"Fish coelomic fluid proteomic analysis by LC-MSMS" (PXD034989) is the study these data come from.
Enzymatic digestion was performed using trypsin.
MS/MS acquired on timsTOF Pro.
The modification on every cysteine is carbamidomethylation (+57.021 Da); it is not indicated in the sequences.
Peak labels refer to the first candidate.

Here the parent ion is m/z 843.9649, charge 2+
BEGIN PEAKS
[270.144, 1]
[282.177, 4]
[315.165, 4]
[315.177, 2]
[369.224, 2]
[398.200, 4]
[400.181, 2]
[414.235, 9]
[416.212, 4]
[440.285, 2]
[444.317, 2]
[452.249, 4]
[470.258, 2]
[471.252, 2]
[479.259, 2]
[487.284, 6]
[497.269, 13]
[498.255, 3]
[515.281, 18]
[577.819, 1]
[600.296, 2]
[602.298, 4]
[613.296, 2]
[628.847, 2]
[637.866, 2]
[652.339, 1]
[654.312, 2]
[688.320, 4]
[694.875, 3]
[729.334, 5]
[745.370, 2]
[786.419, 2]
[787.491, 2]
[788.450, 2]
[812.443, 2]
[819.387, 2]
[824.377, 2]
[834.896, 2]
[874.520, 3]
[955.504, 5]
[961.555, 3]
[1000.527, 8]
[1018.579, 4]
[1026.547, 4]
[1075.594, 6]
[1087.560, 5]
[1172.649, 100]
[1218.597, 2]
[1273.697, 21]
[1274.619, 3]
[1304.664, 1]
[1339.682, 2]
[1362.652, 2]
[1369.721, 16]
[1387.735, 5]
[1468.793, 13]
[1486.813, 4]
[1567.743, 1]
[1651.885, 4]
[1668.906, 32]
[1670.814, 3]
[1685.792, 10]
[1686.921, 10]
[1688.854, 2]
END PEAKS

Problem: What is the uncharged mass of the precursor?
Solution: With 1.00728 as the proton mass, (m/z − 1.00728) × 2 = 1685.915 Da.

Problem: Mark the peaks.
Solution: {"y4": 444.317, "y7": 787.491, "y8": 874.520, "y9": 961.555, "y10": 1018.579, "y11": 1075.594, "y12": 1172.649, "y13": 1273.697, "y14": 1387.735, "y15": 1486.813, "b4": 414.235, "b5": 515.281, "y12-18(2+)": 577.819, "y14-18": 1369.721, "y15-18": 1468.793, "b3-18": 282.177, "b5-18": 497.269, "b5-17": 498.255, "b14-17": 1339.682, "a5": 487.284, "parent": 1686.921, "int TVN": 315.165, "int TVNT": 416.212}

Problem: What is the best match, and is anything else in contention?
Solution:
1. VTVNTPGGSSTLEIIAK, confident

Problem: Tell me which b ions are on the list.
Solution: b4 and b5.